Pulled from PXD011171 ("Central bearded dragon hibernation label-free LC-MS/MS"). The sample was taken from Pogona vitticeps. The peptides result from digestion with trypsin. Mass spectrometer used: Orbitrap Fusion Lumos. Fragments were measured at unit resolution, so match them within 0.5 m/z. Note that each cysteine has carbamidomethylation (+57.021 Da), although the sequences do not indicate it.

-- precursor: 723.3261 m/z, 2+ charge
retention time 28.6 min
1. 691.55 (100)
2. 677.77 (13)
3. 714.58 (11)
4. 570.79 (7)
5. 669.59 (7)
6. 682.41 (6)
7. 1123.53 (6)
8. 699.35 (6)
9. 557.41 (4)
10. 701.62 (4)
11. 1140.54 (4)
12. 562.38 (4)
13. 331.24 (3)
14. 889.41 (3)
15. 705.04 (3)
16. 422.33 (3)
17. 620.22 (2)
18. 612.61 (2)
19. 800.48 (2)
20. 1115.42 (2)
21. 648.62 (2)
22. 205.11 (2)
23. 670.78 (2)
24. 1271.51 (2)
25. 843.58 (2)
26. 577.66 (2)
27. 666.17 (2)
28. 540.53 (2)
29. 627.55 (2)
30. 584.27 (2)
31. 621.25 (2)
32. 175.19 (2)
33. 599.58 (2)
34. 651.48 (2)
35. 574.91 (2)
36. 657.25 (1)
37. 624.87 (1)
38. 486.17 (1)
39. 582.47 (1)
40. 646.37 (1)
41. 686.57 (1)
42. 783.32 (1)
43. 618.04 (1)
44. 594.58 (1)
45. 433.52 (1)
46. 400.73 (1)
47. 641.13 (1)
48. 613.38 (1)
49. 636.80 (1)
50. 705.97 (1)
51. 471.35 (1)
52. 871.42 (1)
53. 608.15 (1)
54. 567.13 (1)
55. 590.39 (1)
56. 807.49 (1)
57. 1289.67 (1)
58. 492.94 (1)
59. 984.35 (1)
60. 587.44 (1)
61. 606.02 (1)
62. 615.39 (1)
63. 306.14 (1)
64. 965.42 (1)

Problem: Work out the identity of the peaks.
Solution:
714.58 → parent-H2O++
570.79 → y11++
1123.53 → y11-NH3
557.41 → y4
1140.54 → y11
331.24 → y2
889.41 → b10
800.48 → y7
1115.42 → b12
205.11 → b2
1271.51 → b13

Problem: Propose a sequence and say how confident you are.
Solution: M(+15.99)GTPGGEGGEPERR
Certainty: very strong

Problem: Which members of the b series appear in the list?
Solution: b2, b10, b12 and b13.

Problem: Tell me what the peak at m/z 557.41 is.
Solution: The peak at m/z 557.41 belongs to y4, i.e. the last 4 residues (PERR), charge 1+.

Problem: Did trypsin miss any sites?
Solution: 1, located after R13.

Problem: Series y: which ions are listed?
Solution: y2, y4, y7 and y11.